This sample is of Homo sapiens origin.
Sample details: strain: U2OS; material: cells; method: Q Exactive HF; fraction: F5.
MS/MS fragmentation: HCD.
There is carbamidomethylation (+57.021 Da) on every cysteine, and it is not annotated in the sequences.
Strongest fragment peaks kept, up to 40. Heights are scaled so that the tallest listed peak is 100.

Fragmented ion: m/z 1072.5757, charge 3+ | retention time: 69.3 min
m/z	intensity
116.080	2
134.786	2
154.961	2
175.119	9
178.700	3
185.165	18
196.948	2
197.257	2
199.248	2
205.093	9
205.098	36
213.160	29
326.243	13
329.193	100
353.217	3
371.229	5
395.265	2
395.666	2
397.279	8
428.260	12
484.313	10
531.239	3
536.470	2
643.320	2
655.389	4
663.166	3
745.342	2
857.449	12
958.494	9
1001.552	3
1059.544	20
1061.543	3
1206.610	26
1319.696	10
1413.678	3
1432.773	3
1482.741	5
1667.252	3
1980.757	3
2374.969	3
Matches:
1) GAGTGKVILASPETSSAKQLIFTTSDNLVPGR | 90%
Molecular formula: C140H235N39O47
Calculated monoisotopic mass: 3214.7198 Da
Error: -4.5 ppm
Intensity explained: 70%
Bond coverage: 10 of 31
Organism: Homo sapiens
Measured neutral mass: 3214.705 Da
Peak assignments: 175.119 y1, 185.165 internal-VI-CO, 213.160 internal-VI, 326.243 internal-VIL, 329.193 y3, 397.279 internal-VILA, 428.260 y4, 655.389 y6, 857.449 y8, 958.494 y9, 1059.544 y10, 1206.610 y11, 1319.696 y12, 1432.773 y13